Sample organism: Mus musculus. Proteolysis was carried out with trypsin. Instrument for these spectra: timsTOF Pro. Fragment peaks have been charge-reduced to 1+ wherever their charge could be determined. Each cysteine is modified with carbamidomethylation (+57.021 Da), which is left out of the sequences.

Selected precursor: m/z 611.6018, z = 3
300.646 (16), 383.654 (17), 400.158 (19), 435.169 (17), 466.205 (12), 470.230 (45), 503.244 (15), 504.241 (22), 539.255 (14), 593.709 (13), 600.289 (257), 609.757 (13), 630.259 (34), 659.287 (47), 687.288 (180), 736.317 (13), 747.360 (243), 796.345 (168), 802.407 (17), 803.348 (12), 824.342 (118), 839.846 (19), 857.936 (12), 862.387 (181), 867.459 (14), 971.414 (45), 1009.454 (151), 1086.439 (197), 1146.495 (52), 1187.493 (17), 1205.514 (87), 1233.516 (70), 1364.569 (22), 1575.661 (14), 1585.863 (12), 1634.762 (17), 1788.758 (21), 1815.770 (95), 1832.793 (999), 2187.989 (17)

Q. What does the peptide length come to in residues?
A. The peptide is 15 residues long.

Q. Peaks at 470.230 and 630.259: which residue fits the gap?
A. A residue mass of 160.031, that of cysteine (C) with carbamidomethylation, matches the observed gap of 160.029.

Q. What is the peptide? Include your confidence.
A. RTPDCGHFDFPACPR
Chance of being right: 0.99
Other possibilities: n/a

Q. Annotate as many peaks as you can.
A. 503.244 (y4); 600.289 (y5 +P); 300.646 (y5++); 747.360 (y6 +F); 862.387 (y7 +D); 1009.454 (y8 +F); 1146.495 (y9 +H); 1575.661 (y13); 470.230 (b4); 630.259 (b5 +C); 687.288 (b6 +G); 824.342 (b7 +H); 971.414 (b8 +F); 1086.439 (b9 +D); 1233.516 (b10 +F); 659.287 (a6); 796.345 (a7); 1205.514 (a10); 1832.793 (precursor); 400.158 (int(HFD))

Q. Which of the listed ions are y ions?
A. y4, y5, y6, y7, y8, y9 and y13.